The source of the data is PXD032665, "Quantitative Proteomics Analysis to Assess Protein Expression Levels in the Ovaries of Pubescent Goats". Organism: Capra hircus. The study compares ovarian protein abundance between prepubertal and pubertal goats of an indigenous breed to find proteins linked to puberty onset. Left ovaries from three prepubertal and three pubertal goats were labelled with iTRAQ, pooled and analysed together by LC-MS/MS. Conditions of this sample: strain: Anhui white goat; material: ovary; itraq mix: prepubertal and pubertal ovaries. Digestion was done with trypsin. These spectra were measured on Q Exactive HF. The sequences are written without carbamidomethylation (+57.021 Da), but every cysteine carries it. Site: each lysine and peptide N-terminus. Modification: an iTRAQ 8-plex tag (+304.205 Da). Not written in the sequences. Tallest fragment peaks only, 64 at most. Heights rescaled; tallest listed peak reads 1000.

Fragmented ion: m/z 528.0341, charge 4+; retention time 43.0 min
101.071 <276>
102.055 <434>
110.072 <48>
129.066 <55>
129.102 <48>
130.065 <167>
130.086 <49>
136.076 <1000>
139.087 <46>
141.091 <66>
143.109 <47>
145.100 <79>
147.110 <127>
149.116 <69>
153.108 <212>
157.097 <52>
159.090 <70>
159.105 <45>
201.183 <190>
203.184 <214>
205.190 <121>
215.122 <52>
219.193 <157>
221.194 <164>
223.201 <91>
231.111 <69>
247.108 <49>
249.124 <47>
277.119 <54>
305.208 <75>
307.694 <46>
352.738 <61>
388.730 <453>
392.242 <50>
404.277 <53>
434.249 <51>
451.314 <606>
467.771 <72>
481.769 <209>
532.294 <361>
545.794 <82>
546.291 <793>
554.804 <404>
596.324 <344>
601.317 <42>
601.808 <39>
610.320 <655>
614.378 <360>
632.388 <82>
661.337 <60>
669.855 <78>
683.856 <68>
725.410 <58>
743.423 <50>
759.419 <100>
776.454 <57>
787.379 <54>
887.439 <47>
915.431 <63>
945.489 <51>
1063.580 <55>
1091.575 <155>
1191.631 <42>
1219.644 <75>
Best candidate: SLRDWEQFEYK 99%
Modified residues: only the fixed ones
Molecular formula: C83[13C]14H145N23[15N]2O27
Calculated monoisotopic mass: 2108.1152 Da
Error: -3.7 ppm
Share of listed intensity explained: 58%
Precursor neutral mass: 2108.107 Da
Peak assignments: y1 451.314; y2 614.378; y2^2 307.694; y3 743.423; b1 392.242; b4 776.454; b4^2 388.730; b5^2 481.769; b6 1091.575; b6^2 546.291; b7 1219.644; b7^2 610.320; b8^2 683.856; y3-H2O 725.410; b4-NH3 759.419; b7-H2O^2 601.317; b7-NH3^2 601.808; a6 1063.580; a7 1191.631; internal FE-CO 249.124; internal FE 277.119; imm Q 101.071; imm E 102.055; imm Y 136.076; imm W 159.090